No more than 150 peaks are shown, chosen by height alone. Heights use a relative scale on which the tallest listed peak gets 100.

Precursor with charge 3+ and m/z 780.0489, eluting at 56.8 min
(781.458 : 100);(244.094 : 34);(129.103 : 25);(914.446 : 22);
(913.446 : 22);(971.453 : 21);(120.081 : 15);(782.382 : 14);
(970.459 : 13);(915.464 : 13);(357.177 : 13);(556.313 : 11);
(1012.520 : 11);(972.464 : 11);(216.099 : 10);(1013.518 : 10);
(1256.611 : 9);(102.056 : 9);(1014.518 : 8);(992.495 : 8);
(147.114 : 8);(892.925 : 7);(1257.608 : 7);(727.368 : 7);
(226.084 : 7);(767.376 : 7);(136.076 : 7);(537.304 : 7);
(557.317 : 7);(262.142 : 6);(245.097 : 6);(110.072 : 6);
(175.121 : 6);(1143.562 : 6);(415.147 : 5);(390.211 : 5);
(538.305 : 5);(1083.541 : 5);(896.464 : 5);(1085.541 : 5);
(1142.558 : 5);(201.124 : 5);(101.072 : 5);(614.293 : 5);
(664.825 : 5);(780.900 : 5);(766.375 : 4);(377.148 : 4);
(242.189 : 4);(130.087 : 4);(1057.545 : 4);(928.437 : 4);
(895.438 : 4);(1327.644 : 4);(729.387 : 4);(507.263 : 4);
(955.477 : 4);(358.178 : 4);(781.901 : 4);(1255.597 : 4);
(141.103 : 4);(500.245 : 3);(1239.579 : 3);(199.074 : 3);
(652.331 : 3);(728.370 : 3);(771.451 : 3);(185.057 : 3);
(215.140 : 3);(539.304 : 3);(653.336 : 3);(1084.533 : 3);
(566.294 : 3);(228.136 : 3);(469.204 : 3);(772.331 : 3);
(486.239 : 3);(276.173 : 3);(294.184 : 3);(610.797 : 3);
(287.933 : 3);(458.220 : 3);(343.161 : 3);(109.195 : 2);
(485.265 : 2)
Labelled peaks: 147.114 y1 +K, 262.142 y2 +D, 537.304 y4 +FK, 652.331 y5 +D, 766.375 y6 +N, 913.446 y7 +F, 1012.520 y8 +V, 1255.597 y10 +NE, 244.094 b2 +NE, 357.177 b3 +L, 485.265 b4 +K, 556.313 b5 +A, 970.459 b9, 1083.541 b10 +I, 129.103 y1-H2O, 130.087 y1-NH3, 895.438 y7-H2O, 226.084 b2-H2O, 216.099 a2, 343.161 internal DIN, 377.148 internal FND, 415.147 internal PDSD, 102.056 Imm-E, 120.081 Imm-F, 245.097 b2 13C, 358.178 b3 13C, 557.317 b5 13C, 914.446 y7 13C, 1013.518 y8 13C, 1014.518 y8 13C2
Interpretation: NELKAPDSDINEVFNDFKDK
Estimated probability: 0.99
Competing matches: nothing close
Elemental formula: C102H156N26O37
Monoisotopic mass: 2337.1125 Da
Bond coverage: 13 of 19
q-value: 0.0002
From protein: Meiotic sister-chromatid recombination protein 6, mitochondrial (MSC6, Q08818)

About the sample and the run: The sample was taken from Saccharomyces cerevisiae. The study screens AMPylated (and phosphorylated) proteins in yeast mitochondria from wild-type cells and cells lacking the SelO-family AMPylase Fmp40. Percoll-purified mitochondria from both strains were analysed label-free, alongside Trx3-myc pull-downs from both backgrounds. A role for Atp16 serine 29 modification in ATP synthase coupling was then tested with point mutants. Sample details: material: mitochondria; genotype: wild type; method: Orbitrap Exploris 480, DDA positive mode. Digestion: trypsin. The technique used to fragment the peptides was HCD.